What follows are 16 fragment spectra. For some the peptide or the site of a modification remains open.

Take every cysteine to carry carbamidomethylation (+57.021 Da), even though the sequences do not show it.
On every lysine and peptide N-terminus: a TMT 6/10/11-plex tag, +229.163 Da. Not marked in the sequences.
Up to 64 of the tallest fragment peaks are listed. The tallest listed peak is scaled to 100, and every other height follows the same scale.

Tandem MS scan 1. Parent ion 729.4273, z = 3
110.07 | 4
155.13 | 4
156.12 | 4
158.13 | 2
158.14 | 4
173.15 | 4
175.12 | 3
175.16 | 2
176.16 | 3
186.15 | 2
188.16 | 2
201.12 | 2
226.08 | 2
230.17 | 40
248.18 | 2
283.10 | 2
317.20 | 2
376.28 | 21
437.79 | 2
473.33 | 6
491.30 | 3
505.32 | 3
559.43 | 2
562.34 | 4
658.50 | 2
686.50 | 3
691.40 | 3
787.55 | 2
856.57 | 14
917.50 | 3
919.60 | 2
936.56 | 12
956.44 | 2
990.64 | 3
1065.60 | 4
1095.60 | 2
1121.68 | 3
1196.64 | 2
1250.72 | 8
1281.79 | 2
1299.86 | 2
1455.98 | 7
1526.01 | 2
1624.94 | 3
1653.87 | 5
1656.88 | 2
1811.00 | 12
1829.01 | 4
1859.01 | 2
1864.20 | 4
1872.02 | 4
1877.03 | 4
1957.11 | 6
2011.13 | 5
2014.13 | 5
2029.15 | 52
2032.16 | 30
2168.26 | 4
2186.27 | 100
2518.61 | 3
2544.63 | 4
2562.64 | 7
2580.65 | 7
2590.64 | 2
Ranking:
#1 SKFDEMAKADK - firm, 99%
Chemical formula: C86[13C]16H168N18[15N]4O27S; From protein: High mobility group protein B3 (HMGB3, O15347); Organism: Homo sapiens
Peak annotations:
230.17 whole tag
317.20 b1
376.28 y1
491.30 y2
562.34 y3
919.60 y4
936.56 b4
990.64 y5
1065.60 b5
1121.68 y6
1196.64 b6
1250.72 y7
1624.94 b8
1811.00 b10
2186.27 p

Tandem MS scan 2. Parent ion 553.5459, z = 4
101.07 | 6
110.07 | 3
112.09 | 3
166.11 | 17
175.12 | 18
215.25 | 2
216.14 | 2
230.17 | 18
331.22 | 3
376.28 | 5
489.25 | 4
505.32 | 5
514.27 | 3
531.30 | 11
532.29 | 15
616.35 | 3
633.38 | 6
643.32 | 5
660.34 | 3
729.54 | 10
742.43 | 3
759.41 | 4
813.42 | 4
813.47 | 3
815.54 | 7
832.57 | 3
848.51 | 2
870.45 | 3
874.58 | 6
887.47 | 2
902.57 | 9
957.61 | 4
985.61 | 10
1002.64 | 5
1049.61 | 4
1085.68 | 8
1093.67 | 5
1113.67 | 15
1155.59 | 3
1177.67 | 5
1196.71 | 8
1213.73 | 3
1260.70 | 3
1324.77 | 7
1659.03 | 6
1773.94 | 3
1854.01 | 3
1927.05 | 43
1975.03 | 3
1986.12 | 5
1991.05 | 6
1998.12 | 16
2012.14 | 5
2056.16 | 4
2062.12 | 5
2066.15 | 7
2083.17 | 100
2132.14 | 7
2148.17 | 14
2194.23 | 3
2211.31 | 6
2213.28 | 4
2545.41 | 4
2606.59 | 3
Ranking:
#1 VKESM(+15.99)QM(+15.99)QVEAERR - firm, 99%
Chemical formula: C85[13C]8H161N25[15N]2O30S2; From protein: Stomatin-like protein 2, mitochondrial (STOML2, Q9UJZ1); Organism: Homo sapiens
Peak annotations:
101.07 Q immonium
112.09 R-NH3 immonium
166.11 y2²⁺
175.12 y1
230.17 whole tag
331.22 y2
514.27 y4-NH3
531.30 y4
643.32 y5-NH3
660.34 y5
759.41 y6
815.54 b3
870.45 y7-NH3
874.58 a4
887.47 y7
902.57 b4
985.61 b5-CH4SO
1049.61 b5
1113.67 b6-CH4SO
1177.67 b6
1260.70 b7-CH4SO

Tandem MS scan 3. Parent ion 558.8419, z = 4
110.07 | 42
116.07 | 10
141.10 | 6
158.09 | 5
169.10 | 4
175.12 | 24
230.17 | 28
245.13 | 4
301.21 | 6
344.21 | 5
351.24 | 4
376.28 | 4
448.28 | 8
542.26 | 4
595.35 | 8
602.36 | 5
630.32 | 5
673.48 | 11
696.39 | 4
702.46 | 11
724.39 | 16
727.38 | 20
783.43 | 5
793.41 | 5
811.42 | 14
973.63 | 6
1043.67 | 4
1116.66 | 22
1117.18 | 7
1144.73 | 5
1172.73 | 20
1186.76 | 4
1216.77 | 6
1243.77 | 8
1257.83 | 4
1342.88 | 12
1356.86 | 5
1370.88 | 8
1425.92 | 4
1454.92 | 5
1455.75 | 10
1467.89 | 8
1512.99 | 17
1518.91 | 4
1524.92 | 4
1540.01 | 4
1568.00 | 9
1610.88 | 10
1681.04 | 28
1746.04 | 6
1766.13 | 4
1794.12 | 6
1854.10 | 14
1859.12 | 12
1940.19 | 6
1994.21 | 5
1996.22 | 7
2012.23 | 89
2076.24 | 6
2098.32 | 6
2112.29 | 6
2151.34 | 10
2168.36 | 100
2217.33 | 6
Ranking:
#1 NKPTKNM(+15.99)INIISR - good, 90%
Chemical formula: C89[13C]12H177N24[15N]3O26S; From protein: Arginine--tRNA ligase, cytoplasmic (RARS1, P54136); Organism: Homo sapiens
Peak annotations:
158.09 y1-NH3
175.12 y1
230.17 whole tag
245.13 y2-NH3
344.21 b1
351.24 b2²⁺
602.36 y5
673.48 a2
1342.88 a6
1370.88 b6
1467.89 y11-CH4SO
1681.04 b9-CH4SO
1794.12 b10-CH4SO

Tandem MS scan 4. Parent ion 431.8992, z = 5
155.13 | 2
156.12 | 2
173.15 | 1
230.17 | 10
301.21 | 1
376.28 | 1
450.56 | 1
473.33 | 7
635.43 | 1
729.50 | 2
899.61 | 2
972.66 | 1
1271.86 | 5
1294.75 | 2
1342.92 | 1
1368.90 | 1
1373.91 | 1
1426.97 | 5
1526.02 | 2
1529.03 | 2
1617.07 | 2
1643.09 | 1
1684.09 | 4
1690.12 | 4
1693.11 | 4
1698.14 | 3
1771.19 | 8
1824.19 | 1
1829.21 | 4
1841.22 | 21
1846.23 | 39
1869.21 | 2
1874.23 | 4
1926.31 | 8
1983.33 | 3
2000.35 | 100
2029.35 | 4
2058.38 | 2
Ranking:
#1 AAKPKAAKPK - good, 90%
Chemical formula: C86[13C]20H184N19[15N]5O21; From protein: Histone H1.5 (H1-5, P16401); Organism: Homo sapiens
Peak annotations:
230.17 whole tag
301.21 b1
376.28 y1
473.33 y2
729.50 b3
972.66 y5
1426.97 y7

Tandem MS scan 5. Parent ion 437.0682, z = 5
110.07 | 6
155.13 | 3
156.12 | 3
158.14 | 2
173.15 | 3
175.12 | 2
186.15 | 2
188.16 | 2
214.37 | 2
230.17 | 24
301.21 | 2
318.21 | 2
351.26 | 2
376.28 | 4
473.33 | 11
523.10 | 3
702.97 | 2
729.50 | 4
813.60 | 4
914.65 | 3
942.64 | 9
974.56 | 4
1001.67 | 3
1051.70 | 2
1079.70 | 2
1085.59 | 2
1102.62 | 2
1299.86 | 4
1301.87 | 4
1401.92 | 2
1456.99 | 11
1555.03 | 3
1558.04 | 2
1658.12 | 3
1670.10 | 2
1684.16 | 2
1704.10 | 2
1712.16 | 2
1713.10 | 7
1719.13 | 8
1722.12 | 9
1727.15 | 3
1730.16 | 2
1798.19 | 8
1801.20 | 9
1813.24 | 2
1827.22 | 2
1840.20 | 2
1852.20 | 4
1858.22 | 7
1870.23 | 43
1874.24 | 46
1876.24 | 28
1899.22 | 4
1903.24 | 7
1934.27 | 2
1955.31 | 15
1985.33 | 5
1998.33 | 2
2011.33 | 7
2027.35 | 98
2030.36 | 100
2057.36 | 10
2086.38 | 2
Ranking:
#1 LLKEHQAKQNER - good, 90%
Chemical formula: C87[13C]12H168N25[15N]3O26; From protein: Biogenesis of lysosome-related organelles complex 1 subunit 1 (BLOC1S1, P78537); Organism: Homo sapiens
Peak annotations:
110.07 H immonium
175.12 y1
230.17 whole tag
813.60 b3
914.65 a4
942.64 b4
974.56 y6
1051.70 a5
1079.70 b5
1085.59 y7-NH3
1102.62 y7

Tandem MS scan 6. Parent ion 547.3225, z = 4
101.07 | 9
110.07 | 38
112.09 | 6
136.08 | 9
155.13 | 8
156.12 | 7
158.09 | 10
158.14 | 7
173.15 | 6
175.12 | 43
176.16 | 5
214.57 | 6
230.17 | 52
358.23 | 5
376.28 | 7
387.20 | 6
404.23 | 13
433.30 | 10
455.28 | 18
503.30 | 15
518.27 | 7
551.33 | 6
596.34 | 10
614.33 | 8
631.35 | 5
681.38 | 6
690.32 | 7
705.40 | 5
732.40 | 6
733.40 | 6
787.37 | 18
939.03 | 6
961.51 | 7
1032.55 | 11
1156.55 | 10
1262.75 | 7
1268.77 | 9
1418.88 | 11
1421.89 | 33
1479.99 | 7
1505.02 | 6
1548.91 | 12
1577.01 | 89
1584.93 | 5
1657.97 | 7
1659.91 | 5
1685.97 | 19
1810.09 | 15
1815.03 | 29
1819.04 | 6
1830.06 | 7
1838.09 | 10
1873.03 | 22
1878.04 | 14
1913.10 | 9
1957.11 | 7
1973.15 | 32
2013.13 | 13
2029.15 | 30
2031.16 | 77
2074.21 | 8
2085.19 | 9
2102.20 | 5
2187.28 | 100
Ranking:
#1 QSMKEKEHQVVR - good, 90%
Chemical formula: C86[13C]12H167N24[15N]3O26S; From protein: Pinin (PNN, Q9H307); Organism: Homo sapiens
Peak annotations:
101.07 Q immonium
110.07 H immonium
112.09 R-NH3 immonium
158.09 y1-NH3
175.12 y1
230.17 whole tag
358.23 b1
1548.91 b7
1657.97 a8
1685.97 b8
1913.10 b10

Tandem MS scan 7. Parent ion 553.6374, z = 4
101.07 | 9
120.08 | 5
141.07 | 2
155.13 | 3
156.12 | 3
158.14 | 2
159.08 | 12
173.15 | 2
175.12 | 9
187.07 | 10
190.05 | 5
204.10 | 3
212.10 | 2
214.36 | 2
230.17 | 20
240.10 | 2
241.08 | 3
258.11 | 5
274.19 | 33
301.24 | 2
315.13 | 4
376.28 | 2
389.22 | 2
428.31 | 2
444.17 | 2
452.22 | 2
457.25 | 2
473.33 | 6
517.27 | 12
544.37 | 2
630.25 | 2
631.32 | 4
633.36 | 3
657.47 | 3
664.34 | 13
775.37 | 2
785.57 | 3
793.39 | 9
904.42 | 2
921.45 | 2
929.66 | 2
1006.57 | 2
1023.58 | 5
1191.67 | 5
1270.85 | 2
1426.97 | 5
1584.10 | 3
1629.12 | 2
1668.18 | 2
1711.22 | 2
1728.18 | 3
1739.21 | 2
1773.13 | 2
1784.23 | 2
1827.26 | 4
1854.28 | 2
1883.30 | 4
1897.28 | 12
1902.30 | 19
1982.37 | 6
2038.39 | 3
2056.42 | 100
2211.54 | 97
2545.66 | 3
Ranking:
#1 VVKPKKAAPK - good, 90%
Chemical formula: C90[13C]20H192N19[15N]5O21; From protein: Histone H1.2 (H1-2, P16403); Organism: Homo sapiens
Peak annotations:
230.17 whole tag
301.24 a1
376.28 y1
428.31 b2
473.33 y2
544.37 y3
785.57 b3
1426.97 y7
1668.18 b7
1711.22 a8
1739.21 b8
1784.23 y8
1883.30 y9
2211.54 p

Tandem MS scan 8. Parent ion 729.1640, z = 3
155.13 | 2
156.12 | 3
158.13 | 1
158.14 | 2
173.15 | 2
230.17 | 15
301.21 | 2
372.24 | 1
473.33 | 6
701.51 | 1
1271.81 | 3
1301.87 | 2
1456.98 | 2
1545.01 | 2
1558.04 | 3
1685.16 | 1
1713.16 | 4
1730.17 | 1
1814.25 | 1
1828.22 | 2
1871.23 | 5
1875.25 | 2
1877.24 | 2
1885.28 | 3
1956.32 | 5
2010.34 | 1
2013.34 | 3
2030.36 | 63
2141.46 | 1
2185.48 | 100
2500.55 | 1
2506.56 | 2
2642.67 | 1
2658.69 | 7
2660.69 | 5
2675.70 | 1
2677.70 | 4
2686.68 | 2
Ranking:
#1 AAKPKTAKPK - good, 90%
Chemical formula: C87[13C]20H186N19[15N]5O22; From protein: Histone H1.4 (H1-4, P10412); Organism: Homo sapiens
Peak annotations:
230.17 whole tag
301.21 b1
372.24 b2
473.33 y2
701.51 a3
1456.98 y7
1685.16 a8
1713.16 b8
1814.25 y8
1885.28 y9
2185.48 p

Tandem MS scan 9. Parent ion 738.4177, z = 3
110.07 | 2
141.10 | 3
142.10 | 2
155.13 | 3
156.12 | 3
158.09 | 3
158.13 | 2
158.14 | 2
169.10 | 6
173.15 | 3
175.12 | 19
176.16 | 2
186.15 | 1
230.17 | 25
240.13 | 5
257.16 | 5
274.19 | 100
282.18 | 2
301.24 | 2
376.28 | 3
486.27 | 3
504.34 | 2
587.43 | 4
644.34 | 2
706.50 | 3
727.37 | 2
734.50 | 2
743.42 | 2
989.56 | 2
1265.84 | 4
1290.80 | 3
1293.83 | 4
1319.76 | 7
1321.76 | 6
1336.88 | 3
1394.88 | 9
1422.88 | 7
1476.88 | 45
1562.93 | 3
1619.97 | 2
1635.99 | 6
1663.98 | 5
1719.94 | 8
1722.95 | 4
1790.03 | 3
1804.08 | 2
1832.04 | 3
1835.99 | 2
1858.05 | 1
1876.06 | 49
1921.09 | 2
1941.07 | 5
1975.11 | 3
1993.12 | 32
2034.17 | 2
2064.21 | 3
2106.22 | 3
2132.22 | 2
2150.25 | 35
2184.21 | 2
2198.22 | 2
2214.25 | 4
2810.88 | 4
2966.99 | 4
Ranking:
#1 KFAMKEM(+15.99)GTPDVR - firm, 98%
Chemical formula: C89[13C]12H168N21[15N]3O26S2; From protein: Large ribosomal subunit protein eL31 (RPL31, P62899); Organism: Homo sapiens
Peak annotations:
158.09 y1-NH3
175.12 y1
230.17 whole tag
257.16 y2-NH3
274.19 y2
486.27 y4
587.43 b1
644.34 y6
706.50 a2
727.37 y7-CH4SO
734.50 b2
1265.84 a5
1293.83 b5
1394.88 a6
1422.88 b6
1562.93 b8-CH4SO
1663.98 b9-CH4SO
1876.06 b11-CH4SO

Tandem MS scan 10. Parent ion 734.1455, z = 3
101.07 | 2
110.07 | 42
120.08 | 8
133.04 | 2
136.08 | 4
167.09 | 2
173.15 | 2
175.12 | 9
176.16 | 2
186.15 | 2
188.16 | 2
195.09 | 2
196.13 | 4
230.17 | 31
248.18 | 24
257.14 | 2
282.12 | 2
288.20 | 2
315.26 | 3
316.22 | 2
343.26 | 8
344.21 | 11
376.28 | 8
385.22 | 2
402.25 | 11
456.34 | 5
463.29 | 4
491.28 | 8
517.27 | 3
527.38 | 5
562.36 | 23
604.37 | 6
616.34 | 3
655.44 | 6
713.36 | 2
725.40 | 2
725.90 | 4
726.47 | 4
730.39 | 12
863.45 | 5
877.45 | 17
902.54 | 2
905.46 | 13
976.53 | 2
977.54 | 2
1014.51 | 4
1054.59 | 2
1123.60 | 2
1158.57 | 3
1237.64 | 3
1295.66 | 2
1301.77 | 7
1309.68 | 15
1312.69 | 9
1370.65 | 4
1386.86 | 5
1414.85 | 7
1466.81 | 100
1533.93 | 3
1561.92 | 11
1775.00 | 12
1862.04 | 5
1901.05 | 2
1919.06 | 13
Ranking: no reliable match

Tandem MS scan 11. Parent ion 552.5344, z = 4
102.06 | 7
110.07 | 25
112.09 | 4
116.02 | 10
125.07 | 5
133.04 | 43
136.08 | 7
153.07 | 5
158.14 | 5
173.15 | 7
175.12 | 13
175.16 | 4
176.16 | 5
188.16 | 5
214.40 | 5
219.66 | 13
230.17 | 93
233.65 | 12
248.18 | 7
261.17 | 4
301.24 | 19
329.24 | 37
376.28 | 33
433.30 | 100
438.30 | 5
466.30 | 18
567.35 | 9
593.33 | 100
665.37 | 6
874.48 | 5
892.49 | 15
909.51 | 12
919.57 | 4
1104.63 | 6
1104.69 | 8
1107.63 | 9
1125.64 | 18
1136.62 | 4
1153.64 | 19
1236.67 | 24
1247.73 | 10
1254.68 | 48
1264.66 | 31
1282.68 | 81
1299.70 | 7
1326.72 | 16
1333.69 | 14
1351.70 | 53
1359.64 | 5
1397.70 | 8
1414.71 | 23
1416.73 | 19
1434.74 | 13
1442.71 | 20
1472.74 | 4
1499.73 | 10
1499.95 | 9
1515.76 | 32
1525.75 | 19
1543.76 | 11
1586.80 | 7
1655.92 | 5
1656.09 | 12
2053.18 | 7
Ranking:
#1 VHTGERPFECTACGK - good, 95%
Chemical formula: C88[13C]8H153N25[15N]2O28S2; From protein: Zinc finger protein 776 (ZNF776, Q68DI1); Organism: Homo sapiens
Peak annotations:
102.06 E immonium
110.07 H immonium
112.09 R-NH3 immonium
133.04 C(cam) immonium
230.17 whole tag
233.65 b2²⁺
301.24 a1
329.24 b1
376.28 y1
433.30 y2
438.30 a2
466.30 b2
567.35 b3
593.33 y3
892.49 b6-NH3
909.51 b6
1125.64 a8
1136.62 b8-NH3
1153.64 b8
1254.68 a9
1264.66 b9-H2O
1282.68 b9
1414.71 a10
1442.71 b10
1515.76 a11
1525.75 b11-H2O
1543.76 b11

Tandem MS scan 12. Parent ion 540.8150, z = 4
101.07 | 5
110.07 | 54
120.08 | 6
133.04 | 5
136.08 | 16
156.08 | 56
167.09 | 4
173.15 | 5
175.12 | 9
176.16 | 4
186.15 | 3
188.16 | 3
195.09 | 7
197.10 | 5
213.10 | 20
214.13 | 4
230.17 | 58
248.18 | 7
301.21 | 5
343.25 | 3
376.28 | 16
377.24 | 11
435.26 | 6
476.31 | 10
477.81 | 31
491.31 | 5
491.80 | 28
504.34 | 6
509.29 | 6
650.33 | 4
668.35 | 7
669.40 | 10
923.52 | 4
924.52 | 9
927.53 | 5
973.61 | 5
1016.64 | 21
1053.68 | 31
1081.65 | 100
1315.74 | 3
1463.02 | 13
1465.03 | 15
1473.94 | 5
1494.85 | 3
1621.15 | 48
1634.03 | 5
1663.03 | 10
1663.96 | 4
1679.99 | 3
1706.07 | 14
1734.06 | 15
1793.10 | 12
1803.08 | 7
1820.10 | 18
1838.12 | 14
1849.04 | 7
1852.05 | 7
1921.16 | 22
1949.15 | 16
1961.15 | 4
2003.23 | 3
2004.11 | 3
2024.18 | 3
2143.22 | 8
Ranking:
#1 FVPKGKETSASQGH - good, 85%
Chemical formula: C88[13C]12H161N22[15N]3O27; From protein: Methionine-R-sulfoxide reductase B1 (MSRB1, Q9NZV6); Organism: Homo sapiens
Peak annotations:
101.07 Q immonium
110.07 H immonium
120.08 F immonium
156.08 y1
195.09 y2-H2O
213.10 y2
230.17 whole tag
377.24 b1
476.31 b2
1473.94 b7
1820.10 b11

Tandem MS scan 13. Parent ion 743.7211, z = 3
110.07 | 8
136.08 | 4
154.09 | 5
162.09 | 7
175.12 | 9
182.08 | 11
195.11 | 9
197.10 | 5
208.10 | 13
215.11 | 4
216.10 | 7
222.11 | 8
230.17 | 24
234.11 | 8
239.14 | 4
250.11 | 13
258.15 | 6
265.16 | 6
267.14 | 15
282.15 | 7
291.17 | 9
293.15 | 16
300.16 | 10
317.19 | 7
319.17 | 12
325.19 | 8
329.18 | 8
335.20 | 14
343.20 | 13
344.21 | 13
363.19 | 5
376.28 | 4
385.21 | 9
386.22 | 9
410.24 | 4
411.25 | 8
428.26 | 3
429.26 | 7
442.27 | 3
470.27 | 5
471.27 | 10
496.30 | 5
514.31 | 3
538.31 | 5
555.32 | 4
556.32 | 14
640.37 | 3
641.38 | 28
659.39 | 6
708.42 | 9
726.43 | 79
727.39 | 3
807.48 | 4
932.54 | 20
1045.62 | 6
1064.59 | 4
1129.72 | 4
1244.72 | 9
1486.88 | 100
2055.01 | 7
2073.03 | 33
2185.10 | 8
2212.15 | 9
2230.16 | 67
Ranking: no reliable match

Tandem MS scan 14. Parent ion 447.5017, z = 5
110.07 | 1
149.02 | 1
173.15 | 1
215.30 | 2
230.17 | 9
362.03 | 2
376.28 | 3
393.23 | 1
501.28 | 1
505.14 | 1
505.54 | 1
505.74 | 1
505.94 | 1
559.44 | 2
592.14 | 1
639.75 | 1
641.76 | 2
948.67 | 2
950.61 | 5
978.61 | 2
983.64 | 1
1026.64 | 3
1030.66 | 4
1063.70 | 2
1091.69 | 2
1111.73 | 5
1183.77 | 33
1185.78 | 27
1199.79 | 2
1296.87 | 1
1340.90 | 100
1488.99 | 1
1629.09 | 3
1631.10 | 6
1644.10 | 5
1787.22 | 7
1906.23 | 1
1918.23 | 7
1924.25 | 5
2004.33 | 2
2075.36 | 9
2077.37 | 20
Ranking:
#1 KAPTLTLLKGFK - speculative, 30%
Peak annotations:
230.17 whole tag
376.28 y1
559.44 a1
1183.77 b7
1296.87 b8

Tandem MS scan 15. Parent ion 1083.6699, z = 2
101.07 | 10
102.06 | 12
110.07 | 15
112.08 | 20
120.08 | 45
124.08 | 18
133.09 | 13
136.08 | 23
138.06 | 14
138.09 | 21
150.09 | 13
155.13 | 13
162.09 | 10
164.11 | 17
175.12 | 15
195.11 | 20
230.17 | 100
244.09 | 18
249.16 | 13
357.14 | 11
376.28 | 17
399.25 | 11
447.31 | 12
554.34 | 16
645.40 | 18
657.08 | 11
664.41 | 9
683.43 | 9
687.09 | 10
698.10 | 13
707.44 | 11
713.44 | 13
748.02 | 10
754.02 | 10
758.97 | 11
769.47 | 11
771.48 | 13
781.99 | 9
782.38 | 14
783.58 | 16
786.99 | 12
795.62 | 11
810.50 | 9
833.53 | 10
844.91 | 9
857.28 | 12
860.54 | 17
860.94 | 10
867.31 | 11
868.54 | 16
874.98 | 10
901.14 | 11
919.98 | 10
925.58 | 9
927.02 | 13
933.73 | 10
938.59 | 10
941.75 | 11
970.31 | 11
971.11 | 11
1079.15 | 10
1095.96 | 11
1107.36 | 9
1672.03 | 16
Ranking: unassigned

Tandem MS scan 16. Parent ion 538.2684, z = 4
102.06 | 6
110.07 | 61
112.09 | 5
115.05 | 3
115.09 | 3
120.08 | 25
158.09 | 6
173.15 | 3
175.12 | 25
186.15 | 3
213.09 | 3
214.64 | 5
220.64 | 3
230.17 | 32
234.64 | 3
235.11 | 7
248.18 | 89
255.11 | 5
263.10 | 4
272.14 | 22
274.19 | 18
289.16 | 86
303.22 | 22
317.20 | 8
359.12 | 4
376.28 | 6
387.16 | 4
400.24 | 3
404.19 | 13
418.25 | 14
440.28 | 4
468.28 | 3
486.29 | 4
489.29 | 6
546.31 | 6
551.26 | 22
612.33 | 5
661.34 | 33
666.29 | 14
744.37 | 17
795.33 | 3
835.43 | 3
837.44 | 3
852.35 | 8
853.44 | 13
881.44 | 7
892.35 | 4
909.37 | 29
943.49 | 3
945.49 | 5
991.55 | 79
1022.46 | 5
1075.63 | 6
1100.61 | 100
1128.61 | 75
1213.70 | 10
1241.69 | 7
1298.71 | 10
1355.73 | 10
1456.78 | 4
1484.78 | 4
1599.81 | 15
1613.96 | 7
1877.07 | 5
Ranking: unassigned

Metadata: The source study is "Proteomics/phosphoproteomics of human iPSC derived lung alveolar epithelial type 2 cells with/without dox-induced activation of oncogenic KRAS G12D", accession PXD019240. Organism(s): Homo sapiens. Proteolytic enzyme: trypsin. Mass spectrometer used: Q Exactive HF-X. Multiply charged fragments may be listed at their singly charged m/z, since the data were charge-deconvoluted.